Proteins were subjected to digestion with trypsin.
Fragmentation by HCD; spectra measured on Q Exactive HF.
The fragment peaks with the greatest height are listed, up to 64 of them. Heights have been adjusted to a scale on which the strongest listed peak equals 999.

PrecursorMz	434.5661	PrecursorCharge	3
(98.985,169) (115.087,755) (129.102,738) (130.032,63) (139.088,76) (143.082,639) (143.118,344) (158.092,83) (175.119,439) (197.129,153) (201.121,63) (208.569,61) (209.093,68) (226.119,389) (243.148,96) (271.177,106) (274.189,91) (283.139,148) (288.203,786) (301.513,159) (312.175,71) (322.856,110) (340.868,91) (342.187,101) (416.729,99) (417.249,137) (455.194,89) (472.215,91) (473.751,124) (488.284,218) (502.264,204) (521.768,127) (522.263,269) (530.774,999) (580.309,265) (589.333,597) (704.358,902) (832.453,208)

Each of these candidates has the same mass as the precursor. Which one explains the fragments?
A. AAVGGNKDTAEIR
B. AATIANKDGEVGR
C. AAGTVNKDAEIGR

A, i.e. AAVGGNKDTAEIR.

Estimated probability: 99%
Fragment assignments: 175.119 -> y1, 288.203 -> y2, 417.249 -> y3, 488.284 -> y4, 589.333 -> y5, 704.358 -> y6, 832.453 -> y7, 416.729 -> y7++, 473.751 -> y8++, 502.264 -> y9++, 530.774 -> y10++, 580.309 -> y11++, 143.082 -> b2, 158.092 -> y1-NH3, 271.177 -> y2-NH3, 521.768 -> y10-H2O++, 522.263 -> y10-NH3++, 115.087 -> a2, 243.148 -> int NK